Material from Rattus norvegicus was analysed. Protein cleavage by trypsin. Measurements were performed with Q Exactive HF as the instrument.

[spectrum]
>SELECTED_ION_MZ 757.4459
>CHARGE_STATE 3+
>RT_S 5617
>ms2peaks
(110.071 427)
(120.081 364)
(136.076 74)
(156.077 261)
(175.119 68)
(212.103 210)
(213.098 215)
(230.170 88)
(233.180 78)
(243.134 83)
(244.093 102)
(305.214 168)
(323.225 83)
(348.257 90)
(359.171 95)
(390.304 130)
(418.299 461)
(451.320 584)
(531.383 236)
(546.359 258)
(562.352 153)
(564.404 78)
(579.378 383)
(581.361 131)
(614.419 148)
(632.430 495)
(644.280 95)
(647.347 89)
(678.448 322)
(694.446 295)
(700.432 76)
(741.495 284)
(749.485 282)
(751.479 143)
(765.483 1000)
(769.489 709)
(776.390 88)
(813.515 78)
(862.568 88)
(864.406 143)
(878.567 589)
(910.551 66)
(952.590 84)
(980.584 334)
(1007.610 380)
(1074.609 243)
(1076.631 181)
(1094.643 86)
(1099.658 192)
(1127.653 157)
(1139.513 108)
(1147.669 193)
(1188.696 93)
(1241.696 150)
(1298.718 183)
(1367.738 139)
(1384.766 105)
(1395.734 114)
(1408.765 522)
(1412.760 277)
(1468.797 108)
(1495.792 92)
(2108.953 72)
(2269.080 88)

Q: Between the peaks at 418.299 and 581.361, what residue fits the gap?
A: Delta = 163.062; match: tyrosine (Y) (residue mass 163.063).

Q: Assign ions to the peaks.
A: 451.32 -> y1 +K[+304.2071]; 579.38 -> y2 +Q; 678.45 -> y3 +V; 749.49 -> y4 +A; 862.57 -> y5 +L; 418.30 -> b1 +[+304.2071]-I; 581.36 -> b2 +Y; 694.45 -> b3 +L; 765.48 -> b4 +A; 878.57 -> b5 +I; 1007.61 -> b6 +E; 1094.64 -> b7 +S; 1408.77 -> b10 +ANE; 562.35 -> y2-NH3; 1076.63 -> b7-H2O; 1147.67 -> b8-H2O; 390.30 -> a1; 243.13 -> internal IE; 244.09 -> internal NE; 136.08 -> imm. Y; 305.21 -> whole tag

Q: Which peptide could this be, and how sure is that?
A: [+304.2071]-IYLAIESANELAVQK[+304.2071], 99%

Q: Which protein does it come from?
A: Probable ATP-dependent RNA helicase DDX46 (Ddx46, Q62780), residues 987 to 1001.

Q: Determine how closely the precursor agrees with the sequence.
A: The computed m/z is 757.4466; the error is therefore -0.9 ppm.